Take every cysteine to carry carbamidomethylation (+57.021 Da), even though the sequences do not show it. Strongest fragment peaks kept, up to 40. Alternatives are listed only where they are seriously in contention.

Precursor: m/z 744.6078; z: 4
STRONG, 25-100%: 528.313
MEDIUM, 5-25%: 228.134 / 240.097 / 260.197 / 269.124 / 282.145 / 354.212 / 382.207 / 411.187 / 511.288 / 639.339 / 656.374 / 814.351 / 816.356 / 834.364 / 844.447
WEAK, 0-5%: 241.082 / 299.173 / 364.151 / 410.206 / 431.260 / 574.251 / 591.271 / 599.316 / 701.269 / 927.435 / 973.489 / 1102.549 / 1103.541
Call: QVAEYADGIGPDYHMLIEETSQPGNIK, probability 0.90
Modified residues: none
Formula: C130H199N33O45S
Explained intensity: 84%
Bond coverage: 11 of 26
Protein: Glycerophosphodiester phosphodiesterase, periplasmic (glpQ, P09394)
Taxon: Escherichia coli
Stretches of unproven order: Q1-V2, E4-Y5, A6-G8, I9-I17, T20-S21, G24-N25, I26-K27
Matched peaks: 228.134 [b2], 260.197 [y2], 269.124 [int. PGN], 282.145 [b3-NH3], 299.173 [b3], 364.151 [int. AEY], 382.207 [int. PGNI], 410.206 [b4-H2O], 411.187 [b4-NH3], 431.260 [y4], 511.288 [y5-NH3], 528.313 [y5], 574.251 [b5-NH3], 591.271 [b5], 599.316 [y11-H2O^2], 639.339 [y6-NH3], 656.374 [y6], 816.356 [b8-H2O], 834.364 [b8], 844.447 [y8], 973.489 [y9], 1102.549 [y10]

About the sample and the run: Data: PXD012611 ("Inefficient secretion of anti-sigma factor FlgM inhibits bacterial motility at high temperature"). organism=Escherichia coli. Recorded for this sample: run type: fraction series; material: cells; pool: peptides of all growth temperatures (37°C and 42°C); extract: high pH reversed-phase peptide fraction. Proteolysis: trypsin. Spectra from Q Exactive.